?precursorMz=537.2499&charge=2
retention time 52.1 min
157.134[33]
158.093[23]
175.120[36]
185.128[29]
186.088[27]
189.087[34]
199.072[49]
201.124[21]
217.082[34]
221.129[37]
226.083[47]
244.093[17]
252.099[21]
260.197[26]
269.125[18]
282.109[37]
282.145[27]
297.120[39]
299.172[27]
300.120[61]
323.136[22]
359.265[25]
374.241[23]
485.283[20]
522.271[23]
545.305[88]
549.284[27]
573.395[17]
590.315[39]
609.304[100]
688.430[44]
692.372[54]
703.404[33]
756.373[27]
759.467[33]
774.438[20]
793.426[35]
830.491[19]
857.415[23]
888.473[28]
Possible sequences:
  DTTFSSLM(ox)R, probability 0.99
Mods: oxidation on M8 | Formula: C44H72N12O17S | Theoretical neutral mass: 1072.4859 Da | Bonds covered: 5 of 8 | From protein: ABC transporter (THAPSDRAFT_22016, B8BWG8) | Protein positions: 1218-1226 | Observed mass: 1072.485 Da
Explained peaks:
- y1, 175.120
- y4, 522.271
- y5, 609.304
- y6, 756.373
- y7, 857.415
- b2, 217.082
- y1-17, 158.093
- y5-64, 545.305
- y6-64, 692.372
- y7-64, 793.426
- b2-18, 199.072
- b3-18, 300.120
- a2, 189.087

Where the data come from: Conditions of this sample: organism: Thalassiosira pseudonana; strain: CCMP1335; material: whole cells; treatment: cobalt added (no zinc); time: log phase; medium: EDTA-buffered trace metal seawater medium. Protein digestion was performed with trypsin. Data were collected on Q Exactive.